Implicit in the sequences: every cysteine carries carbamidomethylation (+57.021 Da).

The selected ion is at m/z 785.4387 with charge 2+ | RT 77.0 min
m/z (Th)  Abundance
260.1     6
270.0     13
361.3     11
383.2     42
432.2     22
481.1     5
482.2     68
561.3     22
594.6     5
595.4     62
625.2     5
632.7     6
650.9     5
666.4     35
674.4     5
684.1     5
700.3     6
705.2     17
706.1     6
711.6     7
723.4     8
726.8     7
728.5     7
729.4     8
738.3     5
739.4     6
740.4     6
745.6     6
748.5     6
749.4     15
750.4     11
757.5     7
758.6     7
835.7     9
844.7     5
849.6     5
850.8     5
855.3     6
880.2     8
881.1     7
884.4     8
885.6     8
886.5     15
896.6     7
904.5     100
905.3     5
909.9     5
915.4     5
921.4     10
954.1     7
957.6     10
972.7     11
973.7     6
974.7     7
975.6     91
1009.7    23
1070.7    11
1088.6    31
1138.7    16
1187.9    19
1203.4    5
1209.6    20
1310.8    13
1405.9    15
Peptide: (fo)-GAIIVLADDIEATLK (fairly confident, 90%)
Chemical formula: C70H120N16O24
Monoisotopic mass: 1568.8661 Da
Precursor error: -2.1 ppm
Intensity explained: 68%
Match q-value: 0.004
Neutral mass: 1568.863 Da
Order not fixed by the main ion series: G1-I3, L14-K15
Peaks accounted for: 260.1 (y2); 270.0 (b3); 361.3 (y3); 383.2 (b4); 432.2 (y4); 482.2 (b5); 561.3 (y5); 594.6 (y11(2+)); 595.4 (b6); 650.9 (y12(2+)); 666.4 (b7); 674.4 (y6); 886.5 (y8-18); 896.6 (b9); 904.5 (y8); 905.3 (y8+i); 957.6 (y9-18); 975.6 (y9); 1009.7 (b10); 1088.6 (y10); 1138.7 (b11); 1209.6 (b12); 1310.8 (b13); 1405.9 (b14-18)

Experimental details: Digestion of the proteins employed trypsin. Fragment tolerance: 0.5 m/z.